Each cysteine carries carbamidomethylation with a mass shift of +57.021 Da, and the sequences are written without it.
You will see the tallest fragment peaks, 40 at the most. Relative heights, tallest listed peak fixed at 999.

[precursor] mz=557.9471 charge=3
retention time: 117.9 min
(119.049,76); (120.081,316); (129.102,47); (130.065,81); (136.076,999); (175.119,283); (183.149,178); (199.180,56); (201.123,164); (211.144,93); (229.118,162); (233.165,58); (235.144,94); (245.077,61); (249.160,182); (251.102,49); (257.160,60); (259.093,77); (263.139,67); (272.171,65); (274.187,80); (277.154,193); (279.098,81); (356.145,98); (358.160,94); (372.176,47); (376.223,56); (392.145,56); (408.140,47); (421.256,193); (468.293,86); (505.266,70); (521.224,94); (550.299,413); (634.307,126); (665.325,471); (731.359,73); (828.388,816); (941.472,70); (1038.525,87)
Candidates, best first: {"IYVEEPIYDEFVR": "99%"}
Molecular formula: C79H114N16O24; Share of listed intensity explained: 92%; Cleavages seen: 11 of 12; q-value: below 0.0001; Residues the ladder does not order: I1-Y2
What each peak is:
136.08: imm Y
828.39: y6
665.33: y5
550.30: y4
120.08: imm F
175.12: y1
277.15: b2
421.26: y3
249.16: a2
183.15: int. PI-CO
201.12: int. VE-CO
229.12: int. VE
634.31: b5
356.15: int. EEP
521.22: int. YVEE
235.14: int. YV-CO
358.16: int. VEE
211.14: int. PI
1038.53: y8
279.10: int. YD
274.19: y2
259.09: int. EE
731.36: b6
505.27: b4
941.47: y7
263.14: int. YV
245.08: int. DE
257.16: y2-NH3
392.15: int. DEF
376.22: b3
251.10: int. YD-CO
408.14: int. YDE

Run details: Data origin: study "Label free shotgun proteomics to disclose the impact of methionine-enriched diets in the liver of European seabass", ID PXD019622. This one is from Dicentrarchus labrax. Recorded for this sample: material: liver; time: 85 days of feeding. The digesting enzyme was trypsin. The measurements were made on Q Exactive.